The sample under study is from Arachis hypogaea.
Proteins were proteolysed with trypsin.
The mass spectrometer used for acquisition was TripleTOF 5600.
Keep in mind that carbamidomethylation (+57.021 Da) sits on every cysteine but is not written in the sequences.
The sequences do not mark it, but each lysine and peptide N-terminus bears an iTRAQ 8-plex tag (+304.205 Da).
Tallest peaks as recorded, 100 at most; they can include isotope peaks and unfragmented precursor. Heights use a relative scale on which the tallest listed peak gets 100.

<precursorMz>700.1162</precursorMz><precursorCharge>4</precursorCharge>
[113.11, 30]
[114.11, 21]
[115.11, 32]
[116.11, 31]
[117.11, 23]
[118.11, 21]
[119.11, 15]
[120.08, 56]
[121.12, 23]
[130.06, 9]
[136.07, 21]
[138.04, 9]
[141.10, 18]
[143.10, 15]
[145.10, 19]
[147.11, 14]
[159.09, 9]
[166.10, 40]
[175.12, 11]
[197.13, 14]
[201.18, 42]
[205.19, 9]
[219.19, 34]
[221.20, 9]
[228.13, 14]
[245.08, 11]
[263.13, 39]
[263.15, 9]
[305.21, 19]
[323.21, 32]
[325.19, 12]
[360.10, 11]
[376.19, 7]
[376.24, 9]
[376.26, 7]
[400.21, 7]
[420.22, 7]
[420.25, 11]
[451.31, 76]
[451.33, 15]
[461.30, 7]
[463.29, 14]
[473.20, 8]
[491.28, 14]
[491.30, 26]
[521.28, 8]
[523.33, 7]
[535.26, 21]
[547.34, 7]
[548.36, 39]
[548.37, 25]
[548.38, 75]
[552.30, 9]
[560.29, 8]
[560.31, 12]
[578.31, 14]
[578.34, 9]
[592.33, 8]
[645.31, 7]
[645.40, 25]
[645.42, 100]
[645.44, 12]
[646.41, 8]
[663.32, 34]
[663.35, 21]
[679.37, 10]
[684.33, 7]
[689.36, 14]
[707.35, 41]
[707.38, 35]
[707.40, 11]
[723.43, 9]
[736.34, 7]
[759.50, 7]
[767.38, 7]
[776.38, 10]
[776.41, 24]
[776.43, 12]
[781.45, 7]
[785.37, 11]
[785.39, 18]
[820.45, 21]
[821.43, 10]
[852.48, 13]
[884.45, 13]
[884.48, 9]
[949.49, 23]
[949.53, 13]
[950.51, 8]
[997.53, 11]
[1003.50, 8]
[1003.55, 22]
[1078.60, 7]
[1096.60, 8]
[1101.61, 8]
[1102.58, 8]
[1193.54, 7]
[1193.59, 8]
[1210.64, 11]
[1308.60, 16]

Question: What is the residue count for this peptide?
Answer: Number of residues: 18.

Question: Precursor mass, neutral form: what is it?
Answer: 2796.436 Da = 4 × (m/z − 1.00728).

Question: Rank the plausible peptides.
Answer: WSELEEDDENLDFLLPPK
Chance of being right: 0.99
Other contenders: none

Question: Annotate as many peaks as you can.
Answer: 113.11 is reporter ion, 114.11 is reporter ion, 115.11 is reporter ion, 116.11 is reporter ion, 117.11 is reporter ion, 118.11 is reporter ion, 119.11 is reporter ion, 121.12 is reporter ion, 159.09 is imm(W), 323.21 is y3^2+, 376.19 is internal LDF, 451.31 is y1, 463.29 is a1, 491.30 is b1, 548.37 is y2, 560.31 is b2-18, 645.42 is y3, 679.37 is a3, 689.36 is b3-18, 707.38 is b3, 820.45 is b4, 949.49 is b5, 1308.60 is b8
Likely also present: DDQILNVLVTYTASSR (3+), giving 175.12 is y1, 420.22 is y4, 535.26 is b2, 684.33 is y6, 776.41 is b4, 884.45 is y8, 997.53 is y9, 1096.60 is y10, 1210.64 is y11